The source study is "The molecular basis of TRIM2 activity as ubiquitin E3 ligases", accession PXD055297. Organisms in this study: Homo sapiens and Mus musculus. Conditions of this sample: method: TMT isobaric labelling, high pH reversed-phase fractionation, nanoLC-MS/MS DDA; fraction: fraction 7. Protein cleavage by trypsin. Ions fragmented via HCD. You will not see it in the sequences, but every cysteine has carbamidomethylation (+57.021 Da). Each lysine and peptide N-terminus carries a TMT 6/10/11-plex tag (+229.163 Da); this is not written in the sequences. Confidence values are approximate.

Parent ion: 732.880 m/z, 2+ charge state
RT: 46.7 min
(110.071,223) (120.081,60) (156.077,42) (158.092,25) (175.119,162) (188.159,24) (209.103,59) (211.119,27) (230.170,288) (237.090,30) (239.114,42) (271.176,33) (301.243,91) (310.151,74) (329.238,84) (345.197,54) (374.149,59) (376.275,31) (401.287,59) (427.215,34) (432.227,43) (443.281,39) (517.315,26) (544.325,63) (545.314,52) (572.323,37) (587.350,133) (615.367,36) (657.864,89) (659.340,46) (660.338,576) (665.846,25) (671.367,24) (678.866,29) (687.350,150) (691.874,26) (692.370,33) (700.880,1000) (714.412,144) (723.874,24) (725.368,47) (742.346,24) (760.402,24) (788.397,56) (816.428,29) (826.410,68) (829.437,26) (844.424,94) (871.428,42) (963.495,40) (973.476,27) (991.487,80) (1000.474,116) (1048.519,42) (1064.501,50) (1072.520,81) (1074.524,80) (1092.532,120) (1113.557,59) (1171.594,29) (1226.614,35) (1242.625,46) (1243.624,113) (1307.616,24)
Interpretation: VNEDTM[Oxidation]ELLR
Probability correct: 0.50
Alternative assignments: VNEDTM[Oxidation]ELIR (prob. 0.50)
I/L variants: identical fragment masses.
Marked peaks for the first candidate: 158.092 (y1-NH3), 175.119 (y1), 230.170 (intact tag), 271.176 (y2-NH3), 301.243 (a1), 329.238 (b1), 401.287 (y3), 443.281 (b2), 544.325 (a3), 572.323 (b3), 660.338 (y5-NH3), 687.350 (b4), 700.880 (precursor-CH4SO++), 714.412 (y6-CH4SO), 723.874 (precursor-H2O++), 760.402 (y6-H2O), 788.397 (b5), 829.437 (y7-CH4SO), 1000.474 (b7-CH4SO), 1072.520 (y9-CH4SO), 1113.557 (b8-CH4SO)